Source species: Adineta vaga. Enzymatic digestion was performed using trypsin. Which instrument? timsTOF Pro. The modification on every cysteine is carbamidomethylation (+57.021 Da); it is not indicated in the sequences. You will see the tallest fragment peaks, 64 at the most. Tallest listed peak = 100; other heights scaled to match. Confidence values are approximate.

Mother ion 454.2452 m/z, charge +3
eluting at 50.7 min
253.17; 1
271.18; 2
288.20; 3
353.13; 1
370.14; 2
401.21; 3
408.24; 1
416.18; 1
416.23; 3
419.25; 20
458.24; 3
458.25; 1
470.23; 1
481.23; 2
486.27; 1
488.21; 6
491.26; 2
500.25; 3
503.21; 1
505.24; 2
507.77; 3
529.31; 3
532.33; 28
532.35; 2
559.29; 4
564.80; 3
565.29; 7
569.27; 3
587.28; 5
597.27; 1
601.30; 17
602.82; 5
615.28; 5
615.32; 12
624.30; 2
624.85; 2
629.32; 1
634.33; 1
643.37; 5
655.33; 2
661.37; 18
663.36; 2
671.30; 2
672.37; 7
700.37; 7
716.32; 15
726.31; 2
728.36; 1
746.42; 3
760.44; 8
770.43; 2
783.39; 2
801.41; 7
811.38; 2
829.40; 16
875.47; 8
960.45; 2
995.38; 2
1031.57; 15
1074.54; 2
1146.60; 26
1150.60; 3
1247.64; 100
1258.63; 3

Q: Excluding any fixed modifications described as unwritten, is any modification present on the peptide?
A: Modifications to report: none.

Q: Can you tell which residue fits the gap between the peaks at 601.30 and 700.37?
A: Taking the difference yields 99.07, in agreement with valine (V), residue mass 99.07.

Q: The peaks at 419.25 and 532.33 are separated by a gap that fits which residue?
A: Measured gap 113.08 versus residue mass 113.08: a match to leucine or isoleucine (L/I).

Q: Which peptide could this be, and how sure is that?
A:
  LTDRDVELMLR (confidence 99%)

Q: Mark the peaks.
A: y2 at 288.20, y3 at 419.25, y4 at 532.33, y5 at 661.37, y6 at 760.44, y7 at 875.47, y8 at 1031.57, y9 at 1146.60, y10 at 1247.64, b4 at 486.27, b5 at 601.30, b6 at 700.37, b7 at 829.40, y2-NH3 at 271.18, y8-NH3++ at 507.77, y9-H2O++ at 564.80, y9-NH3++ at 565.29, y10-H2O++ at 615.32, a6 at 672.37, a7 at 801.41, int. TDRD at 488.21, int. RDVE at 500.25